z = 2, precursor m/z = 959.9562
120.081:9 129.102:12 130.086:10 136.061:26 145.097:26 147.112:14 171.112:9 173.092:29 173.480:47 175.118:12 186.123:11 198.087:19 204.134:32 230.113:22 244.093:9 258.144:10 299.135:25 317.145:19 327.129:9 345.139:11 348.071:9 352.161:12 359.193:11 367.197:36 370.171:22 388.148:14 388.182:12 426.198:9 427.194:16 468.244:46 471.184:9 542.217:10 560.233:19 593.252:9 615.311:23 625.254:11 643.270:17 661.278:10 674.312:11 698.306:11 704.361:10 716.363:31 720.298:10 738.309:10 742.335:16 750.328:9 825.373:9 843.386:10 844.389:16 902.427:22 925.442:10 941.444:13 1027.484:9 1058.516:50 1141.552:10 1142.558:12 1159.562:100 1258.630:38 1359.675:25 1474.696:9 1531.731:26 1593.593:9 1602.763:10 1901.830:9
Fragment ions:
| m/z | ion |
|---|---|
| 1159.562 | y11 |
| 1058.516 | y10 |
| 468.244 | y4 |
| 1258.630 | y12 |
| 367.197 | y3 |
| 204.134 | y2 |
| 716.363 | y6 |
| 173.092 | b2 |
| 145.097 | a2 |
| 1531.731 | y15 |
| 299.135 | b4-H2O |
| 1359.675 | y13 |
| 615.311 | y5 |
| 902.427 | y8 |
| 230.113 | b3 |
| 370.171 | b5-H2O |
| 317.145 | b4 |
| 560.233 | b7 |
| 643.270 | b8-H2O |
| 742.335 | b9-H2O |
| 427.194 | b6-H2O |
| 147.112 | y1 |
| 941.444 | y9-H2O |
| 388.182 | b5 |
| 129.102 | y1-H2O |
| 1142.558 | y11-H2O M+1 |
| 345.139 | internal-AGDT |
| 186.123 | y2-H2O |
| 1141.552 | y11-H2O |
| 1602.763 | y16 |
| 843.386 | b10-H2O |
| 258.144 | internal-TVG |
| 130.086 | y1-NH3 |
| 542.217 | b7-H2O |
| 661.278 | b8 |
| 120.081 | imm. F |
| 1474.696 | y14 |
| 244.093 | internal-AGD |
Peptide: TAGSAGDTVTVGGETFTYGK (0.99)
Formula: C82H127N21O32 | Calculated monoisotopic mass: 1917.8956 Da | Explained intensity: 72% | Backbone bonds with an ion: 16 of 19 | Protein match: Big-1 domain-containing protein (K1I37_02990, A0A9E6ZI39) | Location: 970-989 | Species: Alicyclobacillus acidoterrestris | Peptide ends: one end was not made by the enzyme

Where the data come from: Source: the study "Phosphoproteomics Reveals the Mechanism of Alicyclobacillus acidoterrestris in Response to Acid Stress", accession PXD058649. This one is from Alicyclobacillus acidoterrestris. Digestion was done with trypsin. Acquisition: HCD on Q Exactive HF.